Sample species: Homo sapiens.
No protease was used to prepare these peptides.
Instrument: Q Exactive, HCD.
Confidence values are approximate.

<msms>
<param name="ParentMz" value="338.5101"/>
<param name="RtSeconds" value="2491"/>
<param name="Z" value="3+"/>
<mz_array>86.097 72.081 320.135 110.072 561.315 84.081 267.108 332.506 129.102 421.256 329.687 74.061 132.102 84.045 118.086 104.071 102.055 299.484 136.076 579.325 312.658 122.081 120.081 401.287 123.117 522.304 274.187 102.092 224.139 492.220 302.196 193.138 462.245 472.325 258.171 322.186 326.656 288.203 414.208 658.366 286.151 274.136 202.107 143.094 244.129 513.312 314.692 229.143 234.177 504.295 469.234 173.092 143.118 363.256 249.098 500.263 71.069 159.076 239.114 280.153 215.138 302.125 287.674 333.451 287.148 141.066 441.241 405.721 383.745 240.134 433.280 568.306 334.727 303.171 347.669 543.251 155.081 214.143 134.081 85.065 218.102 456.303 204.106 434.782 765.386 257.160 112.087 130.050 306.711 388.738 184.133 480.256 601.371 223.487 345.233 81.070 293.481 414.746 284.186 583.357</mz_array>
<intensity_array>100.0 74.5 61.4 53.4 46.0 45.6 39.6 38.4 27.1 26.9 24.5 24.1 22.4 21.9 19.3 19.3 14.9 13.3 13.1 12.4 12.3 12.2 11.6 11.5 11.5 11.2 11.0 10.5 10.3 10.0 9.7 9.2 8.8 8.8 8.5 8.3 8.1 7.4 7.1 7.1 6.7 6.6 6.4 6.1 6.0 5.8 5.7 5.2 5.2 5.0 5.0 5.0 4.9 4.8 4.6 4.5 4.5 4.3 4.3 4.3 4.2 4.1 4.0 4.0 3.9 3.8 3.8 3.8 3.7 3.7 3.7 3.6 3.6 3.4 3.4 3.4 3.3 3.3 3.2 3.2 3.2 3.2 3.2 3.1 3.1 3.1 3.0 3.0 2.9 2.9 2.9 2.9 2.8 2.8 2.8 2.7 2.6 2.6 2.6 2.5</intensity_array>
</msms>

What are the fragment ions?
y1 118.086
y2 274.187
y3 421.256
y4 522.304
y5 579.325
b2 267.108
b4++ 218.102
b5 492.220
y2-NH3 257.160
y4-H2O 504.295
y5-H2O 561.315
y6-H2O 658.366
y6-H2O++ 329.687
b2-H2O 249.098
b3-H2O 320.135
a2 239.114
parent-H2O+++ 332.506
int GT-H2O 141.066
int PG 155.081
int GT 159.076
int GTFR 462.245
immonium V 72.081
immonium T 74.061
immonium E-H2O 84.045
immonium E 102.055
immonium H 110.072
immonium R-NH3 112.087
immonium F 120.081

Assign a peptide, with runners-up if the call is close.
HEAPGTFRV (0.99)

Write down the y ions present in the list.
y1, y2, y3, y4 and y5.